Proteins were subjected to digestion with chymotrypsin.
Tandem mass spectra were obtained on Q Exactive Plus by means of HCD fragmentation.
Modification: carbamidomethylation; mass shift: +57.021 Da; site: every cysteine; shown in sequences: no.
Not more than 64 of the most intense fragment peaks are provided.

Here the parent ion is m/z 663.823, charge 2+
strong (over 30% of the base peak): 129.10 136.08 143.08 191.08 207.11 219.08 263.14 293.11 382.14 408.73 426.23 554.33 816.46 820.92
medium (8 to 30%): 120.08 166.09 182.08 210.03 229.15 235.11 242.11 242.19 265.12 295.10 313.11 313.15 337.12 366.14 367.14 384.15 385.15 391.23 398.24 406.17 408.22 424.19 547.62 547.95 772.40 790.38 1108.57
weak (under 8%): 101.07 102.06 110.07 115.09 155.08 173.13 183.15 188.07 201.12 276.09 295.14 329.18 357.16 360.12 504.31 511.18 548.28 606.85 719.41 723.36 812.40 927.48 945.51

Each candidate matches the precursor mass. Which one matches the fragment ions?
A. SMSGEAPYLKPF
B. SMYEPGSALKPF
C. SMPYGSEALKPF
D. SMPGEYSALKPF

Option B, SMYEPGSALKPF. In terms of matched b and y ions, the counts are 6 for A, 12 for B, 6 for C and 6 for D.

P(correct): 0.99
Peak assignments: 102.06 imm. E | 120.08 imm. F | 136.08 imm. Y | 166.09 y1+ | 191.08 a2+ | 219.08 b2+ | 242.11 internal-PGS | 263.14 y2+ | 313.15 internal-PGSA | 329.18 internal-GSAL | 382.14 b3+ | 391.23 y3+ | 408.73 y8++ | 426.23 internal-PGSAL | 504.31 y4+ | 511.18 b4+ | 554.33 internal-PGSALK | 719.41 y7+ | 816.46 y8+ | 927.48 y9-H2O+ | 945.51 y9+ | 1108.57 y10+